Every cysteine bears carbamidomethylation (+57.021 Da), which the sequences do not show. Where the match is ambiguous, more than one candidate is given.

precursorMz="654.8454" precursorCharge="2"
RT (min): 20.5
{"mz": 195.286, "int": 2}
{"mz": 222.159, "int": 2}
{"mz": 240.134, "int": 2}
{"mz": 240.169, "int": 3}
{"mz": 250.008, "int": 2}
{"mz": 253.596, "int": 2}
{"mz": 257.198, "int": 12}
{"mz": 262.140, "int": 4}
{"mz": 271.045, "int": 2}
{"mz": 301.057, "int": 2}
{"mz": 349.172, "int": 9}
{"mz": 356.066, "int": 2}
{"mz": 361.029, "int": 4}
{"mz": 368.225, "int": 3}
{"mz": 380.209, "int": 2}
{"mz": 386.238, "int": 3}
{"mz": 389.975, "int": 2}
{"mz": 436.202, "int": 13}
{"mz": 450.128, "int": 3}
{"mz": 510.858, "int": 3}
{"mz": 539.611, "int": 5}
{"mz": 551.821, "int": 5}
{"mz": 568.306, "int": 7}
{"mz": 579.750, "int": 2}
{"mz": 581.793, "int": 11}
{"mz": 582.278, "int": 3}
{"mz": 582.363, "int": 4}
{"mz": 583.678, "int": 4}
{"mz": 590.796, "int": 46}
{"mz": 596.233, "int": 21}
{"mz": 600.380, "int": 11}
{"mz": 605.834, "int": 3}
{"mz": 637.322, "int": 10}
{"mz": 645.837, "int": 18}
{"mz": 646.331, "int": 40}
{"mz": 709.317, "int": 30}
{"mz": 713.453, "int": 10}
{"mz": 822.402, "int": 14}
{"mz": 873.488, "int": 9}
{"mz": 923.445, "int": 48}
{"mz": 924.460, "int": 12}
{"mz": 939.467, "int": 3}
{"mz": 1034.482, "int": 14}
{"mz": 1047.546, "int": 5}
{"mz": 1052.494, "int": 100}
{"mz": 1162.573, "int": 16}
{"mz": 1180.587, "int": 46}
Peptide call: KKETILCSSDK, firm, 99%
Backbone bonds with an ion: 10 of 10
Protein match: Calsyntenin-1 (CLSTN1, O94985)
Precursor neutral mass: 1307.676 Da
Identified fragments:
262.14 y2+
349.17 y3+
436.20 y4+
596.23 y5+
709.32 y6+
822.40 y7+
923.45 y8+
1052.49 y9+
1180.59 y10+
590.80 y10++
257.20 b2+
386.24 b3+
600.38 b5+
713.45 b6+
873.49 b7+
1047.55 b9+
1162.57 b10+
581.79 b10++
1034.48 y9-H2O+
582.28 y10-NH3++
240.17 b2-NH3+
368.23 b3-H2O+
582.36 b5-H2O+
645.84 parent-H2O++
646.33 parent-NH3++
450.13 CSSD internal

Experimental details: The sample was taken from Homo sapiens. Experimental condition: material: exosomes (extracellular vesicles) from AML blasts; clinical group: acute myeloid leukemia; method: LC-MS/MS, Q Exactive. The enzyme used for digestion was trypsin. Fragmented by HCD.